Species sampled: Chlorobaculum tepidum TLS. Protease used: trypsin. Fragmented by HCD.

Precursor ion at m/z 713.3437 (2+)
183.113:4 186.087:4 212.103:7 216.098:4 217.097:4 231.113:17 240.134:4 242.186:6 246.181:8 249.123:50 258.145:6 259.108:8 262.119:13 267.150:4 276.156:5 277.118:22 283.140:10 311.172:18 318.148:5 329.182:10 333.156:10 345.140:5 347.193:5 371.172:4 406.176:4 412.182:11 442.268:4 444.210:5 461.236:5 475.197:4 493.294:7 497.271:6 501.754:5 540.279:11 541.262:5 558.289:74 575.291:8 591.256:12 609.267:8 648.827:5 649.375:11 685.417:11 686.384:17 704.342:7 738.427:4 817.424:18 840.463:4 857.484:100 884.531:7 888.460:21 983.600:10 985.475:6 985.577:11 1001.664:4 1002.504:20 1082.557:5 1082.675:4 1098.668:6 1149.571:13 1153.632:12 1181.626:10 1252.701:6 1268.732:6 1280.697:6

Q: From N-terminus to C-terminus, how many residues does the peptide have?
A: A total of 12 residues.

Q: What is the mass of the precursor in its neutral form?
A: The neutral mass is 1424.673 Da, from (m/z − 1.00728) × 2.

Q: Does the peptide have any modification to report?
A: No, none.

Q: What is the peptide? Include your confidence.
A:
1. EFFNAMKPNAEK: 0.99

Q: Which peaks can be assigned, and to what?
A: 276.156 is y2, 347.193 is y3, 461.236 is y4, 558.289 is y5, 686.384 is y6, 817.424 is y7, 888.460 is y8, 1002.504 is y9, 501.754 is y9++, 1149.571 is y10, 575.291 is y10++, 648.827 is y11++, 277.118 is b2, 609.267 is b5, 258.145 is y2-H2O, 329.182 is y3-H2O, 444.210 is y4-NH3, 540.279 is y5-H2O, 541.262 is y5-NH3, 985.475 is y9-NH3, 259.108 is b2-H2O, 406.176 is b3-H2O, 591.256 is b5-H2O, 249.123 is a2, 704.342 is parent-H2O++, 186.087 is int NA, 212.103 is int PN, 262.119 is int FN, 283.140 is int PNA, 333.156 is int FNA, 412.182 is int PNAE

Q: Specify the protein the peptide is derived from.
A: Trigger factor (tig, Q8KB57), residues 329 to 340.

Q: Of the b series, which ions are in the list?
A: b2 and b5.

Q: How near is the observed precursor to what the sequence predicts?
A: m/z (calc) = 713.3452; error = -2.1 ppm.